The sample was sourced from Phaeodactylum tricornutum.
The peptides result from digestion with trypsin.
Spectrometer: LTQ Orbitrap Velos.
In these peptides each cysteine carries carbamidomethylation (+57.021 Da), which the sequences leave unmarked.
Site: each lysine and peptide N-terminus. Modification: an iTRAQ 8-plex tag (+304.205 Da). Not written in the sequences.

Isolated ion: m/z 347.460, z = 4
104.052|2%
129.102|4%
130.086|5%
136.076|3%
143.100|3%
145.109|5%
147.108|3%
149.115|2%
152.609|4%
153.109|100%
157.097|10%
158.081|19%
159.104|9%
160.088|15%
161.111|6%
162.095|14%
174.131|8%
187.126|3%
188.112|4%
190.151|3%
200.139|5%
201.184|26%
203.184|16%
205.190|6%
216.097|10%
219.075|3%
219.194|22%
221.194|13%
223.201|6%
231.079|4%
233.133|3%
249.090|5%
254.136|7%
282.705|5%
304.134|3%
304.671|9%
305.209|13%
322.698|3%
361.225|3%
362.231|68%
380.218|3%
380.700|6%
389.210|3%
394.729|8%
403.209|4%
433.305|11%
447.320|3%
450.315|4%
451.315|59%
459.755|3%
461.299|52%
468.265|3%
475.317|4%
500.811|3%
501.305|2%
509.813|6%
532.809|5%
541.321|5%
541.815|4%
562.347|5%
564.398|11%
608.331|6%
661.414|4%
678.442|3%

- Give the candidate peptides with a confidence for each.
  GVM(ox)TNLK (99%)

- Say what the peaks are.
  - b1, 362.23
- y1, 451.32
- b2, 461.30
- whole tag, 305.21
- y2, 564.40
- a2, 433.31
- b3, 608.33
- y2(2+), 282.71
- y3-NH3, 661.41
- y3, 678.44
- immonium M, 104.05

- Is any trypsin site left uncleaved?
  It has none.

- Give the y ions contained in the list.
  y1, y2 and y3.